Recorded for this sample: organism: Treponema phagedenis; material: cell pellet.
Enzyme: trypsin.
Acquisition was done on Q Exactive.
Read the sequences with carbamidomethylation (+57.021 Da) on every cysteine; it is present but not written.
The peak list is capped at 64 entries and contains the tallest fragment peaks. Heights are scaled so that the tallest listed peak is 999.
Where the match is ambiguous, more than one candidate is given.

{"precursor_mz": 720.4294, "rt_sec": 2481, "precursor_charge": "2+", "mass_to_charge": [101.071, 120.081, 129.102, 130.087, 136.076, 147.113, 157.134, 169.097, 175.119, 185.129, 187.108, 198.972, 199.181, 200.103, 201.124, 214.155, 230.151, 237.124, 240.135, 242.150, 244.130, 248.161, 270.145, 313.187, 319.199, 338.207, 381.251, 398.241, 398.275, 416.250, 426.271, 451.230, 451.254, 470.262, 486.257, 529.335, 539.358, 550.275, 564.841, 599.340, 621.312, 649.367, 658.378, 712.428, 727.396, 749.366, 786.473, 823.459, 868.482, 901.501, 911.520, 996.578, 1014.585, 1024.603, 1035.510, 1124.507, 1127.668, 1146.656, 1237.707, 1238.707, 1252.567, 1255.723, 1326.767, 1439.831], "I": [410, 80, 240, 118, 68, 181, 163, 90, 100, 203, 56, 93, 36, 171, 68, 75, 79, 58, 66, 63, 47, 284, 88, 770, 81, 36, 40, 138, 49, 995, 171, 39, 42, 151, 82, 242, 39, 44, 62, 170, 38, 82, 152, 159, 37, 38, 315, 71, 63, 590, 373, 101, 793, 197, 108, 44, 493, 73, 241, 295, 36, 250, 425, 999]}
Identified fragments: 101.071 -> imm Q | 129.102 -> y1-H2O | 130.087 -> y1-NH3 | 147.113 -> y1 | 157.134 -> a2 | 169.097 -> int(PA) | 185.129 -> b2 | 200.103 -> int(AQ) | 214.155 -> int(QL-CO) | 230.151 -> y2-H2O | 242.150 -> int(QL) | 244.130 -> int(DK) | 248.161 -> y2 | 270.145 -> int(PAT) | 313.187 -> b3 | 319.199 -> y3 | 398.241 -> y4-H2O | 398.275 -> a4 | 416.250 -> y4 | 426.271 -> b4 | 451.254 -> y8^2 | 470.262 -> int(QLLD) | 486.257 -> int(LDKE) | 529.335 -> y5 | 539.358 -> b5 | 658.378 -> y6 | 786.473 -> y7 | 901.501 -> y8 | 911.520 -> b8 | 996.578 -> y9-H2O | 1014.585 -> y9 | 1024.603 -> b9 | 1127.668 -> y10 | 1237.707 -> y11-H2O | 1238.707 -> y11-NH3 | 1255.723 -> y11 | 1326.767 -> y12
Proposed sequence: IAQLLDKELPATK (prob. 0.99)
Mods: none
Precursor mass error: +3.3 ppm
Share of listed intensity explained: 77%
Backbone bonds with an ion: 12 of 12
Source protein: Flagellar motor switch protein FliG (FUT82_13045, A0A0B7GRG0)
Residues: 136-148
Order taken from the database: none